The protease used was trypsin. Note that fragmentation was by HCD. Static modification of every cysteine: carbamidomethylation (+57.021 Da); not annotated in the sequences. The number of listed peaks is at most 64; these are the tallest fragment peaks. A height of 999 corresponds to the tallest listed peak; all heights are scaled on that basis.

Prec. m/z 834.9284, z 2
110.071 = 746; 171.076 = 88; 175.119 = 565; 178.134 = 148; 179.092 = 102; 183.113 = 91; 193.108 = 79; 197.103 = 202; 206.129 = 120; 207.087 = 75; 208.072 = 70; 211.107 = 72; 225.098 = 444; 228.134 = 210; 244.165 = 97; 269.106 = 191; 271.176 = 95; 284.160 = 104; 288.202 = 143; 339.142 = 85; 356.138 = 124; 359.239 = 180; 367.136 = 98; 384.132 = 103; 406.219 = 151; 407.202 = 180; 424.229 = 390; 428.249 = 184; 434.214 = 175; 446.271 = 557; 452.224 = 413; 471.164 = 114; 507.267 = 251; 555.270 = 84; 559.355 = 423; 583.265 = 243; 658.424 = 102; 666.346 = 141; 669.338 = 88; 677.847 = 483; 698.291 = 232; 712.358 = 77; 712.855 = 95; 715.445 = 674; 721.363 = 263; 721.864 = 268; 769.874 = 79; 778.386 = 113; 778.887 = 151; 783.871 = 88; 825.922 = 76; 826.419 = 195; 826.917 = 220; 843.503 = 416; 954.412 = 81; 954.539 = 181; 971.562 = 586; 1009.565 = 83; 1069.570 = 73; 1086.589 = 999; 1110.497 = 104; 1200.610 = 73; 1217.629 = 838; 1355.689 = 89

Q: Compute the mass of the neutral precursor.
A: 1667.842 Da, from (m/z − 1.00728) × 2.

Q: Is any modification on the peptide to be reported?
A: No modifications to list.

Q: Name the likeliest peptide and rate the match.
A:
1. LNSHMDQQGVISAIR: almost certain, 99%

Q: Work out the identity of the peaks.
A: 110.071: H immonium, 175.119: y1+, 197.103: internal SH-CO, 207.087: internal SH-H2O, 211.107: b2-NH3+, 225.098: internal SH, 228.134: b2+, 269.106: internal HM, 271.176: y2-NH3+, 288.202: y2+, 339.142: internal NSH, 356.138: internal SHM, 359.239: y3+, 384.132: internal HMD, 424.229: a4+, 434.214: b4-H2O+, 446.271: y4+, 452.224: b4+, 471.164: internal SHMD, 555.270: a5+, 559.355: y5+, 583.265: b5+, 658.424: y6+, 669.338: y12-NH3++, 677.847: y12++, 698.291: b6+, 712.358: y13-H2O++, 712.855: y13-NH3++, 715.445: y7+, 721.363: y13++, 721.864: y13++ isotope, 769.874: y14-NH3++, 778.386: y14++, 778.887: y14++ isotope, 825.922: precursor-H2O++, 826.419: precursor-NH3++, 826.917: precursor-NH3++ isotope, 843.503: y8+, 954.412: b8+, 954.539: y9-NH3+, 971.562: y9+, 1069.570: y10-NH3+, 1086.589: y10+, 1110.497: b10+, 1200.610: y11-NH3+, 1217.629: y11+

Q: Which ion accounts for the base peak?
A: m/z 1086.589 is due to y10+, that is, the last 10 residues (DQQGVISAIR), charge 1+.